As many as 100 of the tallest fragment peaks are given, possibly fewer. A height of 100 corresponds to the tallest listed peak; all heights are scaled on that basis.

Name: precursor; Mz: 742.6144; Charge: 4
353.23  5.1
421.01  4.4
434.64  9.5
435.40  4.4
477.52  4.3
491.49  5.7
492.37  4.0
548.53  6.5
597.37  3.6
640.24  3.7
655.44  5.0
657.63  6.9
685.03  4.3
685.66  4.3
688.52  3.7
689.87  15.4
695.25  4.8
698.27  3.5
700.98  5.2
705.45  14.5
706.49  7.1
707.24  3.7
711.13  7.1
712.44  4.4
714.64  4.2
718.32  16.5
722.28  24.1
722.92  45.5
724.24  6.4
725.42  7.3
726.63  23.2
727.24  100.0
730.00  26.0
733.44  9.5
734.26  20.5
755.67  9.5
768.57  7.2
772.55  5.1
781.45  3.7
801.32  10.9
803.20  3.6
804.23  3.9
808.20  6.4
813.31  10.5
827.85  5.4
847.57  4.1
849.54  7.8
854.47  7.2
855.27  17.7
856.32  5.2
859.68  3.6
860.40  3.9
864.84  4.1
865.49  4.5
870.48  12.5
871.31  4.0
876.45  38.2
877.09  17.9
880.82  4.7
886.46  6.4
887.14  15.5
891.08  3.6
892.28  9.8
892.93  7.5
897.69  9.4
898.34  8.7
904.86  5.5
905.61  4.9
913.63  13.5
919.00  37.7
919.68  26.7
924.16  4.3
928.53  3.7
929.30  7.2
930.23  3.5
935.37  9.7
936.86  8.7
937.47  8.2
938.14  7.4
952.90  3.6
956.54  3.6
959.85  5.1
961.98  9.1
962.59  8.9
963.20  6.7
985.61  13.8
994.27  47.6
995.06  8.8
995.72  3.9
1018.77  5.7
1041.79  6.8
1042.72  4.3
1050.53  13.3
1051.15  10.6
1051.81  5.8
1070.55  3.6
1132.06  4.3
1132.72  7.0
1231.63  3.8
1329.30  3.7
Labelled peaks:
- y6+, 781.45
- y7+, 937.47
- y8+, 1050.53
- y12++, 755.67
- y13++, 813.31
- y15++, 936.86
- y16++, 994.27
- y18++, 1132.06
- y21+++, 876.45
- y22+++, 919.00
- b6+, 705.45
- b7++, 434.64
- b22+++, 892.28
- y10-H2O+, 1231.63
- b12++ or b18+++, 730.00
- b6+ 13C, 706.49
Shortlist:
1) NVKPEHYLNTM[Oxidation]DFLQAIRETQEKM[Oxidation] (prob. 99%)
Modifications: oxidation on M11 and oxidation on M24 | Elemental formula: C128H203N35O42S2 | Calculated mass: 2966.4266 Da | Error: +0.6 ppm | Explained intensity: 25% | Bond coverage: 12 of 23 | Measured neutral mass: 2966.428 Da | Residues whose order the peaks leave open: N1-V2, P4-H6, T10-M11, F13-A16, E19-E22, K23-M24

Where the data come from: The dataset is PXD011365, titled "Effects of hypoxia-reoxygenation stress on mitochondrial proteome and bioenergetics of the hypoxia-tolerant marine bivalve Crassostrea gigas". In terms of species, the sample is from Magallana gigas. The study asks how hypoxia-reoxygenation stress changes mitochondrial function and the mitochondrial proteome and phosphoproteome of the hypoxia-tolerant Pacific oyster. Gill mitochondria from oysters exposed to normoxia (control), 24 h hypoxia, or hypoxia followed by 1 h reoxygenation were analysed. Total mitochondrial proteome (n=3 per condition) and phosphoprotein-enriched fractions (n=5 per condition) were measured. Sample details: material: gill mitochondria. The sample was digested using trypsin. Fragmentation = CID. MS2 resolution: low (0.5 m/z tolerance).